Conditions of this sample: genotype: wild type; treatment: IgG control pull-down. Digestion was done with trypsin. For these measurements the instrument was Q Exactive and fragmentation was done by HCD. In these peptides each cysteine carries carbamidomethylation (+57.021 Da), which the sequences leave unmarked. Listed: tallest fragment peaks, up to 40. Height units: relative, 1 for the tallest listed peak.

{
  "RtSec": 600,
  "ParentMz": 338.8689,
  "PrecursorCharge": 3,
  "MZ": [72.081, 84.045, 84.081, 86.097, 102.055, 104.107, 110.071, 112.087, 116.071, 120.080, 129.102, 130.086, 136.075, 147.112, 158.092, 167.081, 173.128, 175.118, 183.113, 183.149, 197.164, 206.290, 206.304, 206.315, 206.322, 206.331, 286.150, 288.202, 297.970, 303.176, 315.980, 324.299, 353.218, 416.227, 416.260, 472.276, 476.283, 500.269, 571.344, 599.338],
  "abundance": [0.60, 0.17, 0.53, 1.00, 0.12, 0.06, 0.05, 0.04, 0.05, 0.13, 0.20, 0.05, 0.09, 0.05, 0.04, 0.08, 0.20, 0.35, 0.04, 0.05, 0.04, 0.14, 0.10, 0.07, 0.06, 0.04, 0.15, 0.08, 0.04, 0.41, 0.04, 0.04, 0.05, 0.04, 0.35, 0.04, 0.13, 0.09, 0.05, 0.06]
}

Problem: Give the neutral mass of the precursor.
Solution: The m/z less the proton mass (1.00728), all multiplied by 3, is 1013.585 Da.

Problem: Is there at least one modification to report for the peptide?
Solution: No, there is none to report.

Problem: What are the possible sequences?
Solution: KIEEVIQR (99%)

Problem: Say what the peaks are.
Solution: V immonium = 72.08 | E-H2O immonium = 84.05 | K-NH3 immonium = 84.08 | L/I immonium = 86.10 | E immonium = 102.06 | R-NH3 immonium = 112.09 | y1-NH3 = 158.09 | y1 = 175.12 | y2-NH3 = 286.15 | y2 = 303.18 | b3-H2O = 353.22 | y3 = 416.26 | a4 = 472.28 | b4 = 500.27 | a5 = 571.34 | b5 = 599.34